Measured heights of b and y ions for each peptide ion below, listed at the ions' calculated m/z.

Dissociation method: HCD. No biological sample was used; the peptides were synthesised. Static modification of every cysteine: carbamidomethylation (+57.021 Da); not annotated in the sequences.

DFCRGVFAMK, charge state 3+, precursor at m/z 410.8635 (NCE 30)
147.113 100 y1
248.633 10 y4^2
263.103 4 b2
278.153 53 y2
349.190 35 y3
404.729 10 y7^2
484.744 96 y8^2
496.259 50 y4
558.278 15 y9^2
636.256 20 b5
652.349 4 y6
735.324 8 b6

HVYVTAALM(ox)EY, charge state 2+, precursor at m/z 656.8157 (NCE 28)
182.081 38 y1
237.135 24 b2
311.124 14 y2
336.179 3 b6^2
371.698 29 b7^2
400.198 12 b3
428.240 33 b8^2
458.159 37 y3
499.266 18 b4
501.758 27 b9^2
571.243 7 y4
600.314 9 b5
642.280 3 y5
671.351 33 b6
742.388 100 b7
814.365 1 y7
855.472 72 b8
1002.508 27 b9
1131.550 10 b10

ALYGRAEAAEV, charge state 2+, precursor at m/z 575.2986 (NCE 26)
118.086 25 y1
185.128 27 b2
247.129 14 y2
318.166 3 y3
348.192 2 b3
389.203 2 y4
416.719 9 b8^2
452.238 13 b9^2
483.238 5 y9^2
516.759 15 b10^2
561.314 4 b5
632.352 2 b6
761.394 22 b7
802.405 19 y8
832.431 35 b8
903.468 100 b9
965.469 61 y9
1032.511 70 b10

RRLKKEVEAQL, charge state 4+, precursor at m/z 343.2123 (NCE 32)
132.102 35 y1
157.108 3 b2^2
271.180 3 b6^3
277.698 3 b4^2
304.203 16 b7^3
313.210 8 b2
341.745 12 b5^2
347.217 23 b8^3
370.896 47 b9^3
406.267 40 b6^2
413.582 4 b10^3
426.294 5 b3
455.801 51 b7^2
520.322 100 b8^2
554.389 4 b4
555.841 48 b9^2
682.483 2 b5

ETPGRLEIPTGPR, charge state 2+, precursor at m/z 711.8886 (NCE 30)
175.119 10 y1
231.098 7 b2
527.294 18 y5
596.844 17 y11^2
640.378 26 y6
647.367 100 y12^2
769.420 7 y7
783.400 24 b7
882.504 15 y8
896.484 15 b8
1151.605 8 b11

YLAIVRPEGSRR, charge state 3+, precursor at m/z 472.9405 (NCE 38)
175.119 100 y1
238.140 5 y4^2
277.155 18 b2
331.220 2 y2
348.192 3 b3
351.188 3 y6^2
429.239 2 y7^2
475.274 5 y4
478.773 10 y8^2
535.315 13 y9^2
560.344 12 b5
570.833 56 y10^2
627.375 18 y11^2
701.369 8 y6